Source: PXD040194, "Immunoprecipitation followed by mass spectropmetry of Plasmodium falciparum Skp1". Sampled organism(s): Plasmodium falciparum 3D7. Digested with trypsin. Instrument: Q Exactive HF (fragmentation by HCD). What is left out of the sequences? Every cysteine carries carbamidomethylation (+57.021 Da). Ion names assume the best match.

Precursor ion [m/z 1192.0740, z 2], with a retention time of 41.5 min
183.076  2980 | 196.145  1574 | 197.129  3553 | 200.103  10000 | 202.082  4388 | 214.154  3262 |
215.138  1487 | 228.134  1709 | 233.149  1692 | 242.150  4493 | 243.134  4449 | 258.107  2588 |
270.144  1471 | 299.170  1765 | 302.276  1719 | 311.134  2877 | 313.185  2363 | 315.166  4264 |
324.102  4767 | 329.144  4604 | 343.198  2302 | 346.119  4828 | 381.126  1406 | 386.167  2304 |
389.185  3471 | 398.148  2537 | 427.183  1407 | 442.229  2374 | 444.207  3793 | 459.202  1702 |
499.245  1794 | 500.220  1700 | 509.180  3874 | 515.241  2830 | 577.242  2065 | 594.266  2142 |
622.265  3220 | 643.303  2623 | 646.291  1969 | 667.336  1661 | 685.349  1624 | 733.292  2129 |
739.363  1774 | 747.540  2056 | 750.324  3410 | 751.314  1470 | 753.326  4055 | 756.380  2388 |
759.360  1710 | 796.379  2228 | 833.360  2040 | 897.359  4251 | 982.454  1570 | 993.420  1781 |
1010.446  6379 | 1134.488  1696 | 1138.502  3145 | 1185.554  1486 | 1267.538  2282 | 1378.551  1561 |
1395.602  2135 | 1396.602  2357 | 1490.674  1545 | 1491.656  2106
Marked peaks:
m/z 233.149: y2 +IT
m/z 324.102: b2 +YC
m/z 381.126: b3 +G
m/z 509.180: b4 +Q
m/z 622.265: b5 +L
m/z 750.324: b6 +Q
m/z 897.359: b7 +M[Oxidation]
m/z 1010.446: b8 +I
m/z 1138.502: b9 +Q
m/z 1267.538: b10 +E
m/z 1395.602: b11 +Q
m/z 215.138: y2-H2O
m/z 343.198: y3-H2O
m/z 733.292: b6-NH3
m/z 833.360: b7-CH4SO
m/z 993.420: b8-NH3
m/z 1490.674: b12-H2O
m/z 1491.656: b12-NH3
m/z 594.266: a5
m/z 982.454: a8
m/z 299.170: GQL internal
m/z 311.134: EAQ-H2O internal
m/z 313.185: AQI internal
m/z 315.166: ISN internal
m/z 329.144: EAQ internal
m/z 346.119: CGQ internal
m/z 386.167: QEQ internal
m/z 389.185: LQM[Oxidation] internal
m/z 442.229: LEAQ internal
m/z 444.207: SNLE internal
m/z 459.202: CGQL internal
m/z 1396.602: b11 isotope
Peptide call: YCGQLQM[Oxidation]IQEQISNLEAQIT, almost certain
Elemental formula: C100H163N27O36S2
Mass error: +5.8 ppm